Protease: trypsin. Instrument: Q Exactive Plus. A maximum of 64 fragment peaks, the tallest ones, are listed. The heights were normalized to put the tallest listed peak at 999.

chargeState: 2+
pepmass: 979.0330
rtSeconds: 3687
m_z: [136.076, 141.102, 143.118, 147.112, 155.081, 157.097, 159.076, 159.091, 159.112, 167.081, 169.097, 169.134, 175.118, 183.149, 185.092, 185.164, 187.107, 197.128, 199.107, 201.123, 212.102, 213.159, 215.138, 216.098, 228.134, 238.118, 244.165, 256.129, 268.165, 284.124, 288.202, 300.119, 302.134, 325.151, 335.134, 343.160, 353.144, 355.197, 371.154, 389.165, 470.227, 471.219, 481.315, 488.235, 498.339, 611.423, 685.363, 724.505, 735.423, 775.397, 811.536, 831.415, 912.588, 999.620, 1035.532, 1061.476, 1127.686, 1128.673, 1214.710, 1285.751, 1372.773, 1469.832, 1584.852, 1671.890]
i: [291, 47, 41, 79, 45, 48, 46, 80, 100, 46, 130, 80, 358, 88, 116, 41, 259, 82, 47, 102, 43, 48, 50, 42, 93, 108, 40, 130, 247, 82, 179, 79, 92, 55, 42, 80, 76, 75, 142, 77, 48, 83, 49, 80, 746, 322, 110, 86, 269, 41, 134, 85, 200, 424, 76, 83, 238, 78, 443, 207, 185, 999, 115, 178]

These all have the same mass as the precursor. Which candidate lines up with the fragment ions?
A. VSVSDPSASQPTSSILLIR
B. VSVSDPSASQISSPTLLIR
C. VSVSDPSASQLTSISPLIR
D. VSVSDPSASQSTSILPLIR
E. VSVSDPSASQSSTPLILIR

The answer is D. The matched b and y ions number 13 for A, 13 for B, 14 for C, 18 for D and 15 for E.

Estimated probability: 0.99
Annotated peaks: 175.118 [y1] | 288.202 [y2] | 498.339 [y4] | 611.423 [y5] | 724.505 [y6] | 811.536 [y7] | 912.588 [y8] | 999.620 [y9] | 1127.686 [y10] | 1214.710 [y11] | 1285.751 [y12] | 1372.773 [y13] | 1469.832 [y14] | 735.423 [y14++] | 1584.852 [y15] | 1671.890 [y16] | 187.107 [b2] | 488.235 [b5] | 481.315 [y4-NH3] | 169.097 [b2-H2O] | 268.165 [b3-H2O] | 355.197 [b4-H2O] | 470.227 [b5-H2O] | 159.112 [a2] | 157.097 [internal PS-CO] | 159.076 [internal SA] | 167.081 [internal PS-H2O] | 185.092 [internal PS] | 201.123 [internal SI] | 216.098 [internal SQ] | 238.118 [internal PSA-H2O] | 256.129 [internal PSA] | 284.124 [internal VSD-H2O] | 300.119 [internal SDP] | 302.134 [internal VSD] | 343.160 [internal PSAS] | 371.154 [internal DPSA] | 389.165 [internal SVSD] | 471.219 [internal PSASQ]